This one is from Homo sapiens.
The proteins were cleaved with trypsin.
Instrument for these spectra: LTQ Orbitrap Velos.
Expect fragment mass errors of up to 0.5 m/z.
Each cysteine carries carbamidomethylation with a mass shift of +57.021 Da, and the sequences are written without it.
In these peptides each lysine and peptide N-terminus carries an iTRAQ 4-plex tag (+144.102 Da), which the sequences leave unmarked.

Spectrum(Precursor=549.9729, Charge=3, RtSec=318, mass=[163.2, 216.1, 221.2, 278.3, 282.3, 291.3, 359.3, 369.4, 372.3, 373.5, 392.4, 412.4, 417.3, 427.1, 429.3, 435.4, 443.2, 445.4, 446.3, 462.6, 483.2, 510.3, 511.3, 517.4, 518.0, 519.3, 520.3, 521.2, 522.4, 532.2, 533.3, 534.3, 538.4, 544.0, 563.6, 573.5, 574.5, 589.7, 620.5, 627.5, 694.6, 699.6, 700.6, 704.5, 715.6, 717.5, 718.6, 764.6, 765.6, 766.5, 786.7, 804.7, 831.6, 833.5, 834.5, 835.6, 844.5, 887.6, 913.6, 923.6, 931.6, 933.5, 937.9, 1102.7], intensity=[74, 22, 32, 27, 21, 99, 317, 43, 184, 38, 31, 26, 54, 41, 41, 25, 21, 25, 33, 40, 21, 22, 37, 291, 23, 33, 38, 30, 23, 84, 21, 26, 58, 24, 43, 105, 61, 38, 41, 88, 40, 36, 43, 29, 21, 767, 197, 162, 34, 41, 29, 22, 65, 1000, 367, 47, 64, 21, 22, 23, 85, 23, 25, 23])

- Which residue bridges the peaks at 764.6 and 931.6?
  Gap: 167.0 | Match: serine (S) with phosphorylation | Residue mass: 167.0

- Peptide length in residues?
  11 residues.

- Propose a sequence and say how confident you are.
  ARPSAHS[Phospho]PGKK
Confidence: 98%

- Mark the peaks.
  y1 +K at 291.3, y2 +K at 563.6, y2^2 at 282.3, y3 +G at 620.5, y4^2 +P at 359.3, y6^2 +HS[Phospho] at 511.3, b1 +A at 216.1, b2 +R at 372.3, b5 +PSA at 627.5, b6 +H at 764.6, b7 +S[Phospho] at 931.6, y4-18 at 699.6, y5-98 at 786.7, y6-98 at 923.6, b7-98 at 833.5, b7-98^2 at 417.3, prec-98^3 at 517.4, b2 iso1 at 373.5, b6 iso1 at 765.6, b7-98 iso1 at 834.5

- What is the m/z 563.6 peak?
  The peak at m/z 563.6 is assigned to y2, which represents the last 2 residues (KK), charge 1+.